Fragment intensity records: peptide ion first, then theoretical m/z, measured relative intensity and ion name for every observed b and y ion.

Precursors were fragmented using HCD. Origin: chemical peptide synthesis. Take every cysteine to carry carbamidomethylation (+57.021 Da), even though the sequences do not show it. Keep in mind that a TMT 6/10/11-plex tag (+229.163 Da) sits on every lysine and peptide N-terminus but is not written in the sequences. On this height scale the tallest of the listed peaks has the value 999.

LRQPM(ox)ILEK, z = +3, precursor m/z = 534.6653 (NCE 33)
731.486=428 "y4"
618.402=999 "y3"
613.860=285 "b8(2+)"
505.318=999 "y2"
492.797=285 "b6(2+)"
488.291=143 "y6(2+)"
436.255=285 "b5(2+)"
376.276=571 "y1"
314.211=428 "b3(2+)"
250.181=143 "b2(2+)"

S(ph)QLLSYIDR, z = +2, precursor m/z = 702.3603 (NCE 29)
1229.602=150 "b8"
1007.552=140 "y8"
1001.491=20 "b6"
879.493=70 "y7"
838.427=20 "b5"
766.409=180 "y6"
751.395=210 "b4"
638.311=180 "b3"
566.293=120 "y4"
525.227=20 "b2"
403.230=60 "y3"
397.169=320 "b1"
290.146=110 "y2"
175.119=999 "y1"

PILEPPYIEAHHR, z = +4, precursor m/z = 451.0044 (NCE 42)
1022.517=80 "y8"
925.464=150 "y7"
762.401=220 "y6"
682.434=150 "b4"
649.316=270 "y5"
560.288=50 "y9(2+)"
553.391=450 "b3"
520.274=210 "y4"
511.762=90 "y8(2+)"
463.236=40 "y7(2+)"
449.237=100 "y3"
440.307=999 "b2"
381.704=40 "y6(2+)"
341.510=10 "y8(3+)"
327.223=50 "b1"
325.162=20 "y5(2+)"
312.178=160 "y2"
260.641=20 "y4(2+)"
225.122=30 "y3(2+)"
175.119=270 "y1"

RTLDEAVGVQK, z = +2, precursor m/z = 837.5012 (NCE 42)
1071.600=70 "b8"
959.572=260 "y7"
915.510=60 "b6"
844.473=200 "b5"
830.530=110 "y6"
759.493=120 "y5"
715.430=999 "b4"
660.424=360 "y4"
603.403=70 "y3"
600.403=100 "b3"
536.303=60 "b8(2+)"
504.334=340 "y2"
487.319=150 "b2"
386.271=250 "b1"
376.276=649 "y1"

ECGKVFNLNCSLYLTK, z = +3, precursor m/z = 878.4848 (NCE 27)
1227.661=200 "y8"
1138.121=110 "y15(2+)"
1129.589=110 "b15(2+)"
1113.618=190 "y7"
1079.065=430 "b14(2+)"
1022.523=659 "b13(2+)"
953.587=320 "y6"
940.992=999 "b12(2+)"
884.450=879 "b11(2+)"
866.555=190 "y5"
840.934=659 "b10(2+)"
760.918=709 "b9(2+)"
753.471=939 "y4"
703.897=649 "b8(2+)"
647.355=470 "b7(2+)"
614.334=90 "y8(2+)"
590.407=589 "y3"
590.333=210 "b6(2+)"
519.243=60 "b2"
516.799=290 "b5(2+)"
477.323=779 "y2"
467.265=120 "b4(2+)"
376.276=509 "y1"
359.213=150 "b1"

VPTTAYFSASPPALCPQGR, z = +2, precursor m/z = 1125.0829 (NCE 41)
1387.679=90 "y13"
1240.610=100 "y12"
1153.578=70 "y11"
1096.588=40 "b8"
1082.541=130 "y10"
1009.556=60 "b7"
995.509=380 "y9"
898.456=100 "y8"
862.487=100 "b6"
730.366=70 "y6"
699.424=140 "b5"
628.387=120 "b4"
617.282=100 "y5"
527.339=80 "b3"
457.252=260 "y4"
426.291=40 "b2"
360.199=30 "y3"
329.239=999 "b1"
232.140=70 "y2"
175.119=320 "y1"

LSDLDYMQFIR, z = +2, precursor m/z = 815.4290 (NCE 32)
1455.739=140 "b10"
1342.655=130 "b9"
1287.604=440 "y10"
1200.572=90 "y9"
1195.587=260 "b8"
1085.545=629 "y8"
1067.528=240 "b7"
972.461=110 "y7"
936.488=390 "b6"
857.434=999 "y6"
773.424=909 "b5"
694.370=50 "y5"
658.397=80 "b4"
563.330=40 "y4"
545.313=679 "b3"
435.271=50 "y3"
430.286=250 "b2"
343.254=589 "b1"
288.203=70 "y2"
175.119=460 "y1"

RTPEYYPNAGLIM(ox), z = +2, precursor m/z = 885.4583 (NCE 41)
1378.695=100 "b10"
1321.674=20 "b9"
1250.637=60 "b8"
1039.541=250 "b6"
876.478=190 "b5"
746.393=60 "b11(2+)"
713.414=270 "b4"
689.851=689 "b10(2+)"
661.341=340 "b9(2+)"
625.822=949 "b8(2+)"
568.801=290 "b7(2+)"
520.280=490 "y5"
487.319=60 "b2"
392.221=20 "y3"
386.271=240 "b1"
279.137=500 "y2"
166.053=999 "y1"